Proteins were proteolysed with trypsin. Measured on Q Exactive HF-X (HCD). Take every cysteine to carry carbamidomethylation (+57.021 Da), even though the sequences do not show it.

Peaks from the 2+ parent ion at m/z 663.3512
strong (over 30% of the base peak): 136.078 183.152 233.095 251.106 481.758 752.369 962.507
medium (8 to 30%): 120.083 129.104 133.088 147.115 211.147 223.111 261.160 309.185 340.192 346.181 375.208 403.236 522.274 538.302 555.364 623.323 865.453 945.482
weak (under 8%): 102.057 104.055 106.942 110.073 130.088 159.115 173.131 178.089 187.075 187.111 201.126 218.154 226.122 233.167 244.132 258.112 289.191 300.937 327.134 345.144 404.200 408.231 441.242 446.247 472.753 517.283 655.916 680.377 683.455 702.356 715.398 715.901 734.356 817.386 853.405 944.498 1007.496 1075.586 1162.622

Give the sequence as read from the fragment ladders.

Taking the precursor at m/z 663.3512 with its charge of 2+, we get a neutral mass of 1324.688 Da.

y-ion series, C-terminus onward, starting at 19.018 (water plus a proton):
y1 147.115: +128.097 = K
y2 261.160: +114.045 = N
y3 408.231: +147.071 = F
y4 522.274: +114.043 = N
y5 623.323: +101.049 = T
y6 752.369: +129.046 = E
y7 865.453: +113.084 = L/I
y8 962.507: +97.054 = P
y9 1075.586: +113.079 = L/I
y10 1162.622: +87.036 = S
Remainder from the last y ion to MH+: 163.07 = Y

With a calculated mass of 1324.666 Da, YSLPIETNFNK is the matched peptide. These steps cannot tell L from I.

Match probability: 0.99
What each peak is: Imm-E 102.057, Imm-F 120.083, y1-18 129.104, y1-17 130.088, Imm-Y 136.078, y1 147.115, int. SL-28 173.131, int. LP-28 183.152, int. SL 201.126, int. LP 211.147, a2 223.111, b2-18 233.095, y2-17 244.132, b2 251.106, y2 261.160, int. ETN-18 327.134, int. PIE 340.192, int. ETN 345.144, b3-18 346.181, y3 408.231, int. PIET 441.242, y8-18^2 472.753, y8^2 481.758, y4 522.274, y9^2 538.302, y5 623.323, int. PIETNF 702.356, y6-18 734.356, y6 752.369, y7 865.453, y8-18 944.498, y8-17 945.482, y8 962.507, y9 1075.586, y10 1162.622